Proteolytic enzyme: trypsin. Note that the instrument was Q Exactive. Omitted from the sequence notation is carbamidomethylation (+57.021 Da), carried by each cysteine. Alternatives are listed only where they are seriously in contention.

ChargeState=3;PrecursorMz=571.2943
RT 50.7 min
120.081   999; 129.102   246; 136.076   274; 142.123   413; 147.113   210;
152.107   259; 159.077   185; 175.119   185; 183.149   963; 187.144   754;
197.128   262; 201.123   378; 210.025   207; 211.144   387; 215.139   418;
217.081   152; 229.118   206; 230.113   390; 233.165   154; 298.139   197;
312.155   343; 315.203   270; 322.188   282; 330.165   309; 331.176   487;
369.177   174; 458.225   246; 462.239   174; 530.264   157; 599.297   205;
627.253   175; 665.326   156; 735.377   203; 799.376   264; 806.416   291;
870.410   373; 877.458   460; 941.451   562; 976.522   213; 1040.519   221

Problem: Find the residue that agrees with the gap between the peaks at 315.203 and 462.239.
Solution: They sit 147.036 apart, and that matches methionine (M) with oxidation (residue mass 147.035).

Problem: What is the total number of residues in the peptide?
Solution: It has 17 residues.

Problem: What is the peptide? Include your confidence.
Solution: LTDLSAAVAAAEHM[Oxidation]PAK - confident

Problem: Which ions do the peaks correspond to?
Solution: {"187.14": "a2", "941.45": "y9", "877.46": "y9-CH4SO", "215.14": "b2", "230.11": "int(SAA)", "201.12": "y2-NH3", "870.41": "y8", "312.16": "b3-H2O", "330.17": "b3", "806.42": "y8-CH4SO", "315.20": "y3", "799.38": "y7", "197.13": "b2-H2O", "129.10": "y1-H2O", "1040.52": "y10", "976.52": "y10-CH4SO", "147.11": "y1", "599.30": "y5", "735.38": "y7-CH4SO", "462.24": "y4"}

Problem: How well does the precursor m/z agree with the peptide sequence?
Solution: Error 0.0 ppm vs. calculated m/z 571.2943.

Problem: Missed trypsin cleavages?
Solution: Missed sites: 0.